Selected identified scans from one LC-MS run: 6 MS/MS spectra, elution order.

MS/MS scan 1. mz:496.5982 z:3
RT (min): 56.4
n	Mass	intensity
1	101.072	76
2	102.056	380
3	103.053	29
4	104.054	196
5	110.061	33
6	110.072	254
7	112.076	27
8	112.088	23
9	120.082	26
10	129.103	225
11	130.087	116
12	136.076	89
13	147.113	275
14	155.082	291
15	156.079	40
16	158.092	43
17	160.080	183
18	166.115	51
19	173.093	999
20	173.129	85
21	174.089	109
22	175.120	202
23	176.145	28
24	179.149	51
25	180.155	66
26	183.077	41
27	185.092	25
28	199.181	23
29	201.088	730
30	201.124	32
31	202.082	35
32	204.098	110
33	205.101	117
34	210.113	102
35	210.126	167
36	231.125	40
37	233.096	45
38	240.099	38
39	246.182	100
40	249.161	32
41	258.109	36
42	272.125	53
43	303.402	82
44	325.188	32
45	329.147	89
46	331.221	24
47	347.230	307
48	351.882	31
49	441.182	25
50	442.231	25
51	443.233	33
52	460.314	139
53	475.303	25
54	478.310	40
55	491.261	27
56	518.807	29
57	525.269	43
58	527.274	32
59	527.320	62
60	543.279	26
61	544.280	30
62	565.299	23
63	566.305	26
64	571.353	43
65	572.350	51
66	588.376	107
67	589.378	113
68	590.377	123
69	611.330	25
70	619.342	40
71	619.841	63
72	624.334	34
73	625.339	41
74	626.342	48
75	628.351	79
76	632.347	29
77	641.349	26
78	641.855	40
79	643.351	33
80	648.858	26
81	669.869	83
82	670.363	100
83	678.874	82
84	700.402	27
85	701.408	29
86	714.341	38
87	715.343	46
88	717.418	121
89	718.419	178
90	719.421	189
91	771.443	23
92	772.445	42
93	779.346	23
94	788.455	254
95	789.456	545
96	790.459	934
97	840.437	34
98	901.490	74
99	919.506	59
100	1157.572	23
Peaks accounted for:
immonium E 102.056
immonium M 104.054
immonium R-NH3 112.088
y(1)-NH3 158.092
y(2)²⁺ 166.115
y(1) 175.120
a(2) 205.101
b(2) 233.096
y(2) 331.221
y(9)-NH3²⁺ 518.807
y(9)²⁺ 527.320
y(11)-H2O²⁺ 619.342
y(11)-NH3²⁺ 619.841
y(11)²⁺ 628.351
y(12)-H2O²⁺ 669.869
y(12)-NH3²⁺ 670.363
y(12)²⁺ 678.874
b(11) 1157.572
Candidate peptides: {"MTSDGRLPVAERR": "90%"}

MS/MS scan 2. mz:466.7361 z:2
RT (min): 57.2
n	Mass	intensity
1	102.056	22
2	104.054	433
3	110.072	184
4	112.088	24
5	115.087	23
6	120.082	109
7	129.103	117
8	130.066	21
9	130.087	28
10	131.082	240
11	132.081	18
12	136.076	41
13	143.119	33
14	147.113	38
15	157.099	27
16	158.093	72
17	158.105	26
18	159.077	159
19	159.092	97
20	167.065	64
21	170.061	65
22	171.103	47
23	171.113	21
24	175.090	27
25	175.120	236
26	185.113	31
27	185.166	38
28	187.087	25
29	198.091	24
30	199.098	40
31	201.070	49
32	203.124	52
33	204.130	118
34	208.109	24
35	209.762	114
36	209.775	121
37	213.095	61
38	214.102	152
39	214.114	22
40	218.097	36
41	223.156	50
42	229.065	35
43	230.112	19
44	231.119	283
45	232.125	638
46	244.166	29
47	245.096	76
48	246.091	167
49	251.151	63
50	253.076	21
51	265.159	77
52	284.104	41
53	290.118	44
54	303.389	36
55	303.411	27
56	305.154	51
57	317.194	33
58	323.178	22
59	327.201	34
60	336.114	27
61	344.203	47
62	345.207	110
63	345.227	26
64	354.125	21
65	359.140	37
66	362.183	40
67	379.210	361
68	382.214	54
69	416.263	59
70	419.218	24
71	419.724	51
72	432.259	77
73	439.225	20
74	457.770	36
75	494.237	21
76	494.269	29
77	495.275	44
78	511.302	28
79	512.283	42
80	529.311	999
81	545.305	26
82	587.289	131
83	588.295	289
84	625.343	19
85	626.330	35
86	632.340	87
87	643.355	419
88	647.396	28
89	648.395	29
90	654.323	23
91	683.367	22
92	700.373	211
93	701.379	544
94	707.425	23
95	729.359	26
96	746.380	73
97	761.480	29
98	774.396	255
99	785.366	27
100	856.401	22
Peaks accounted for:
immonium M 104.054
immonium R-NH3 112.088
a(2) 131.082
y(1)-NH3 158.093
b(2) 159.077
y(1) 175.120
y(5)²⁺ 265.159
b(3) 290.118
y(3) 345.227
y(4) 432.259
y(5)-H2O 511.302
y(5)-NH3 512.283
y(5) 529.311
y(6)-H2O 625.343
y(6)-NH3 626.330
y(6) 643.355
y(7) 774.396
Candidate peptides: {"SAMNPSGIR": "99%"}

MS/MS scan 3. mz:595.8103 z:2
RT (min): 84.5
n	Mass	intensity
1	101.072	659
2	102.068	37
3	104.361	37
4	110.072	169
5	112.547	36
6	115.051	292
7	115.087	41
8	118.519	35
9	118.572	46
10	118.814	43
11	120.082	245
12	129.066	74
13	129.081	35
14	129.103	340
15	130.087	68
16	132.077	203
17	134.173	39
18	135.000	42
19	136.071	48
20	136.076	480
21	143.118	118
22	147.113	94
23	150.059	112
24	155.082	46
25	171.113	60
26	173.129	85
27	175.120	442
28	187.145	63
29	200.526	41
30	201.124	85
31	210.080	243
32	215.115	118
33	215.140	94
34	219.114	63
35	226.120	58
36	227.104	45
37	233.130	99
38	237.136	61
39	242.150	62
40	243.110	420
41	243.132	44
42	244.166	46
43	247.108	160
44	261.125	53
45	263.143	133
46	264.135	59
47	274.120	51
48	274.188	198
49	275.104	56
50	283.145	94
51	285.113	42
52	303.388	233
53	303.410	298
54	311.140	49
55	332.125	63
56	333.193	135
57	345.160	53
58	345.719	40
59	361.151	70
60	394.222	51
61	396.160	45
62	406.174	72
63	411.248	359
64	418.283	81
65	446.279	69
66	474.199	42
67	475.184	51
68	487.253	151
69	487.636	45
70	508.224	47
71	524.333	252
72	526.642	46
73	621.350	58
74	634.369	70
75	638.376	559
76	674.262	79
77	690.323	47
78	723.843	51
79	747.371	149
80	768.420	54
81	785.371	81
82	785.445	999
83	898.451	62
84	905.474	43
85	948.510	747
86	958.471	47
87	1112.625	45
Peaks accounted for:
immonium Q 101.072
immonium H 110.072
b(2) 115.051
immonium F 120.082
immonium Y 136.076
y(1) 175.120
a(3) 215.115
int HV 237.136
b(3) 243.110
y(2) 274.188
int YF-CO 283.145
int YF 311.140
y(3)-NH3 394.222
b(4) 406.174
y(3) 411.248
y(4) 524.333
y(5)-NH3 621.350
y(5) 638.376
y(6)-NH3 768.420
y(6) 785.445
y(7) 948.510
Candidate peptides: {"GGQYFNIHVR": "99%"}

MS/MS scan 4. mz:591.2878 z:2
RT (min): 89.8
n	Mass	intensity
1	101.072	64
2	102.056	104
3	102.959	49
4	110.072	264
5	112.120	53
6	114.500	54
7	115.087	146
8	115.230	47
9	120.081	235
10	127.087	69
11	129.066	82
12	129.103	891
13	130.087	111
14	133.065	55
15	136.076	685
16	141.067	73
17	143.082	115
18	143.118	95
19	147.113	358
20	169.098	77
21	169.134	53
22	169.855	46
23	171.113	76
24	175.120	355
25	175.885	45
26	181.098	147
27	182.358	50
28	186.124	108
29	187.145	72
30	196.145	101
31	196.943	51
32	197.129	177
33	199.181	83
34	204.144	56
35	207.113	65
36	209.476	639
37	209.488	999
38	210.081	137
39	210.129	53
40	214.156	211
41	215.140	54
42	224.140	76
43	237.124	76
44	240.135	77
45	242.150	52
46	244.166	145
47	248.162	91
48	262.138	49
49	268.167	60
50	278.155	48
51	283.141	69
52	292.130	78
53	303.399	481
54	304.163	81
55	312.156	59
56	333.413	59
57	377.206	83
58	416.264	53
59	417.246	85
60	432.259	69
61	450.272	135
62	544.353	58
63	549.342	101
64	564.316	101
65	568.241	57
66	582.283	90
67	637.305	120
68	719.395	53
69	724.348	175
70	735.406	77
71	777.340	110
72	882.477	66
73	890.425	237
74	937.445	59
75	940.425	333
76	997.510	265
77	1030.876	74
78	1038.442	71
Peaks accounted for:
a(1) 101.072
immonium E 102.056
immonium F 120.081
y(1) 175.120
a(2) 214.156
b(2)-H2O 224.140
b(2) 242.150
y(2) 304.163
b(3)-NH3 312.156
y(3) 417.246
y(4) 564.316
p-H2O²⁺ 582.283
y(5) 724.348
y(7) 940.425
Candidate peptides: {"QLSEC[+57.0215]FLER": "99%"}

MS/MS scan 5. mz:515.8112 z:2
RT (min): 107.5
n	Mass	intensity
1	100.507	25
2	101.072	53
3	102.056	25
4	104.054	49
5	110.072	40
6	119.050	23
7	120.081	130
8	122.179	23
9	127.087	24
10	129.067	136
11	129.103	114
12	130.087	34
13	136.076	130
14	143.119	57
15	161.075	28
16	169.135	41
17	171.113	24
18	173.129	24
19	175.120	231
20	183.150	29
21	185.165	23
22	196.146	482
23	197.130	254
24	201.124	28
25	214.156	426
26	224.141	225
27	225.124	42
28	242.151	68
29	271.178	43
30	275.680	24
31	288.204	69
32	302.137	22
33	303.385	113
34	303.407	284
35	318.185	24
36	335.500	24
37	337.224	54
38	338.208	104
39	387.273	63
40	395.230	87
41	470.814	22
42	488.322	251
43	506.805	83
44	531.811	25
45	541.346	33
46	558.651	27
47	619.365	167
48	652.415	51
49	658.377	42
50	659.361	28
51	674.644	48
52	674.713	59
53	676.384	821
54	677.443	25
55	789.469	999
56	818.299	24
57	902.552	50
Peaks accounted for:
a(1) 101.072
immonium M 104.054
int LG-CO 143.119
int LG 171.113
int TV-CO 173.129
y(1) 175.120
int TV 201.124
a(2) 214.156
b(2)-H2O 224.141
b(2)-NH3 225.124
b(2) 242.151
y(2)-NH3 271.178
y(2) 288.204
b(3)-H2O 337.224
b(3)-NH3 338.208
y(3) 387.273
y(4) 488.322
p-H2O²⁺ 506.805
y(5) 619.365
y(6)-H2O 658.377
y(6)-NH3 659.361
y(6) 676.384
y(7) 789.469
y(8) 902.552
Candidate peptides: {"QILGMTVLR": "99%"}

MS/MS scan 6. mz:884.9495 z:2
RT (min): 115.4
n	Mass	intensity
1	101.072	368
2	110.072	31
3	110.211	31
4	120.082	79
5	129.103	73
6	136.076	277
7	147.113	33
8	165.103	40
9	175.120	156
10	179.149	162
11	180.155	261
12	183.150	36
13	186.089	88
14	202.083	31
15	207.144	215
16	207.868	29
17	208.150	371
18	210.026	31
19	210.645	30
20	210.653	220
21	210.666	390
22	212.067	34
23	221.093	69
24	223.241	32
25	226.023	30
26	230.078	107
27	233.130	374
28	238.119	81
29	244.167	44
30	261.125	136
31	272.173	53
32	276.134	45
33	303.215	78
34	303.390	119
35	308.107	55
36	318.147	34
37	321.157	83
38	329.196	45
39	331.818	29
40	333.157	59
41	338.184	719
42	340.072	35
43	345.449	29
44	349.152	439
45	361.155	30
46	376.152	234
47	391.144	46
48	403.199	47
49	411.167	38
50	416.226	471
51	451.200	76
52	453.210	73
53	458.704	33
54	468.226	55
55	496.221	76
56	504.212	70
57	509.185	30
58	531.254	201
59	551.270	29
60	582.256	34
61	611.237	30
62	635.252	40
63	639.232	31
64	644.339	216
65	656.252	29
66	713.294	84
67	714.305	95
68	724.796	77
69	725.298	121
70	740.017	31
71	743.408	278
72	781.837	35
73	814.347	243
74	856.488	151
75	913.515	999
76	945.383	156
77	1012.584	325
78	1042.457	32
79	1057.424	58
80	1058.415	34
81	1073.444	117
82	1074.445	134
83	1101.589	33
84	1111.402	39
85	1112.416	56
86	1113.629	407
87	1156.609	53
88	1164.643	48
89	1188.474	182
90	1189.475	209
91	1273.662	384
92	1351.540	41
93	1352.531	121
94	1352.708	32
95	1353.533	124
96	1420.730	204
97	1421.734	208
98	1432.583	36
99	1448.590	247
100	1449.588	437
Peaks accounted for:
immonium Q 101.072
immonium F 120.082
immonium Y 136.076
y(1) 175.120
b(2) 221.093
y(2) 272.173
a(3) 321.157
y(3) 329.196
int GQF 333.157
b(3) 349.152
int C[+57.0215]TV 361.155
y(4) 416.226
a(4) 468.226
b(4) 496.221
y(5) 531.254
b(5)-NH3 639.232
y(6) 644.339
b(5) 656.252
y(7) 743.408
y(8) 856.488
y(9) 913.515
y(10) 1012.584
y(11) 1113.629
y(12) 1273.662
y(13) 1420.730
y(13) iso1 1421.734
Candidate peptides: {"YGQFC[+57.0215]TVGLVIDSGPR": "90%"}

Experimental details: Biological source: Drosophila melanogaster. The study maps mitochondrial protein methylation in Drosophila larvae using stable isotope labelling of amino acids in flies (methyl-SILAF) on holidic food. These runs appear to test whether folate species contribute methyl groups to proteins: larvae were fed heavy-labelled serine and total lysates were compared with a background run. The peptides come from proteins digested with trypsin. The peptide ions were fragmented by HCD.